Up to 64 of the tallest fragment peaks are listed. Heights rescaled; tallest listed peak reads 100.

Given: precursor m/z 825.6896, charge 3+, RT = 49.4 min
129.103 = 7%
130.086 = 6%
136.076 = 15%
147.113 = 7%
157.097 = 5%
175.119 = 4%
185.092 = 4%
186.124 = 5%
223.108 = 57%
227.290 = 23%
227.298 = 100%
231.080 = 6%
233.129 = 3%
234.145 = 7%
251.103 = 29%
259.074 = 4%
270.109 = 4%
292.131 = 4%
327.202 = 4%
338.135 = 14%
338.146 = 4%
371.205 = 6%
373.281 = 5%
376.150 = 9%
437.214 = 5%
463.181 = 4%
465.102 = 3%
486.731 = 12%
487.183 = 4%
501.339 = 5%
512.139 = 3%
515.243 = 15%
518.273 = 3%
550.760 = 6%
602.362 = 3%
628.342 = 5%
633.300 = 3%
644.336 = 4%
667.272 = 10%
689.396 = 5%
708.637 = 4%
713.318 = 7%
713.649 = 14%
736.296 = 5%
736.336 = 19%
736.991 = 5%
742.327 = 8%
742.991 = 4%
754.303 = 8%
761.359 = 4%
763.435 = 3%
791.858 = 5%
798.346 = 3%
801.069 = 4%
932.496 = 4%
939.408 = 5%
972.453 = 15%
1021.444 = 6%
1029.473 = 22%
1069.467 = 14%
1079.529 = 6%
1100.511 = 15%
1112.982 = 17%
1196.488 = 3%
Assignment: SYSPYDYQ(+0.98)PC(+57.02)LAGPNQDFHSK
Conf.: 0.35
Measured neutral mass: 2474.047 Da
Peak labels:
223.108	a(2)
251.103	b(2)
1029.473	y(9)
1112.982	y(19)²⁺
1100.511	y(10)
972.453	y(8)
136.076	imm Y
515.243	y(9)²⁺
1069.467	y(18)²⁺
713.649	y(18)³⁺ isotope
338.135	b(3)
486.731	y(8)²⁺
376.150	PYD internal
742.327	y(19)³⁺
234.145	y(2)
147.113	y(1)
713.318	y(18)³⁺
129.103	y(1)-H2O
550.760	y(10)²⁺
130.086	y(1)-NH3
371.205	y(3)
939.408	y(16)²⁺
157.097	SP-CO internal
791.858	y(14)-NH3²⁺
463.181	SPYD internal
185.092	SP internal
761.359	y(6)
518.273	y(4)
633.300	y(5)

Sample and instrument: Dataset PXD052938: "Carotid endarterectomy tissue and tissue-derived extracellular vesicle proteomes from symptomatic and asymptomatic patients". Material from Homo sapiens was analysed. Peptides were produced with trypsin as the protease. Acquisition details: instrument Orbitrap Exploris 480, fragmentation HCD.